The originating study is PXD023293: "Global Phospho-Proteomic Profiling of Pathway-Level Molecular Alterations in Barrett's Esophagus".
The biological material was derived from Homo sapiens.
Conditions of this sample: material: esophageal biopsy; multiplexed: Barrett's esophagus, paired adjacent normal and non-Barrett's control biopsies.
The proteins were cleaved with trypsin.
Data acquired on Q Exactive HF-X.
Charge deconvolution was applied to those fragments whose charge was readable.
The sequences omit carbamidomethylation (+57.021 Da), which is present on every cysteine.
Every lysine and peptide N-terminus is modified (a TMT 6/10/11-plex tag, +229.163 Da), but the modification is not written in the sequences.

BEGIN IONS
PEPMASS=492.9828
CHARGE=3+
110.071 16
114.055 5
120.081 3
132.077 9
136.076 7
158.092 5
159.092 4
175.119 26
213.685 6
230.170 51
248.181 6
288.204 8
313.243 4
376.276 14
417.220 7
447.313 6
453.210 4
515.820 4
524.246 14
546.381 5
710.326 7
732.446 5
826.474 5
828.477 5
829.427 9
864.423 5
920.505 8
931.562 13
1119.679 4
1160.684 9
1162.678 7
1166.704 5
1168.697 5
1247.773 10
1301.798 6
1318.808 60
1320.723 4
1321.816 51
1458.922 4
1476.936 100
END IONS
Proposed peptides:
* SAKGEVAK	probable
Elemental formula: C57[13C]12H120N13[15N]3O18; Calculated monoisotopic mass: 1475.9280 Da; Backbone bonds with an ion: 4 of 7; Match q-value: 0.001; Source protein: Interleukin-1 receptor accessory protein (IL1RAP, Q9NPH3)
Explained peaks: 376.28 = y1; 447.31 = y2; 546.38 = y3; 732.45 = y5; 931.56 = b5; 515.82 = b6++; 1476.94 = parent; 230.17 = intact tag